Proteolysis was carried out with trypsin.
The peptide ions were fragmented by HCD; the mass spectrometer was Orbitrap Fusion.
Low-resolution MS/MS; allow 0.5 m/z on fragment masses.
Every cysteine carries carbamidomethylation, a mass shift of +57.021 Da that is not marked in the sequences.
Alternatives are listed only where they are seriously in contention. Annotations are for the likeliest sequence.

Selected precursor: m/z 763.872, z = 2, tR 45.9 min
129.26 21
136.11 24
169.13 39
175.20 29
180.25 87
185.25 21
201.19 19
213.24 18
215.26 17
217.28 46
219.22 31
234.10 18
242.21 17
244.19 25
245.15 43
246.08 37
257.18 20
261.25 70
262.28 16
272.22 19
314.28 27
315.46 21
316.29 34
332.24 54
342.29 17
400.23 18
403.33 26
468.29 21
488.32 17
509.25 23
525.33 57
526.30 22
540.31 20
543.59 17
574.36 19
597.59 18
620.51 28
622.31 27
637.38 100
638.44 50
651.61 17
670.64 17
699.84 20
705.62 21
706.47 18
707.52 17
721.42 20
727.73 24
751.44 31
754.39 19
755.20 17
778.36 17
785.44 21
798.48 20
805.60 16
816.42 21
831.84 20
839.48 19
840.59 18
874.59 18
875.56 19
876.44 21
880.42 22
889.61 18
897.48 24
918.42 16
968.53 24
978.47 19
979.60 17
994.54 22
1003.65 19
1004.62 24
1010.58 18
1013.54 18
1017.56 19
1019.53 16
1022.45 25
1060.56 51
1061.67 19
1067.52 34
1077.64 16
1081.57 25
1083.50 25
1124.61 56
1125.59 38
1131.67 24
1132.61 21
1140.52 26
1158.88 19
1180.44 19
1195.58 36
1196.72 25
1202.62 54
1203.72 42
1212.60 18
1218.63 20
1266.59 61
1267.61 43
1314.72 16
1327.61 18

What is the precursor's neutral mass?
Taking the proton mass 1.00728 off the m/z and then multiplying by 2 gives 1525.729 Da.

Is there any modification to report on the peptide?
Yes. Modification(s): oxidation on M2 and oxidation on M13.

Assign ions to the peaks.
129.26 y1-H2O | 234.10 y2 | 261.25 b2 | 314.28 b3-H2O | 332.24 b3 | 403.33 b4 | 468.29 y4 | 525.33 y5 | 526.30 y5 iso1 | 880.42 y8-NH3 | 889.61 b9 | 897.48 y8 | 1010.58 y9 | 1067.52 y10 | 1124.61 y11 | 1125.59 y11 iso1 | 1195.58 y12 | 1196.72 y12 iso1 | 1266.59 y13 | 1267.61 y13 iso1

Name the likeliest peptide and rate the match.
IM[Oxidation]AAGGLQMIGSM[Oxidation]SK
ID confidence: good, 95%
Could also be: none close

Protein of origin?
Alanine--glyoxylate aminotransferase (AGXT, P21549), residues 37 to 51.

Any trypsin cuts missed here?
None.

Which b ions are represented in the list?
b2, b3, b4 and b9.

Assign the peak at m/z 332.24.
At m/z 332.24 the ion is b3, which denotes the first 3 residues (IMA), charge 1+.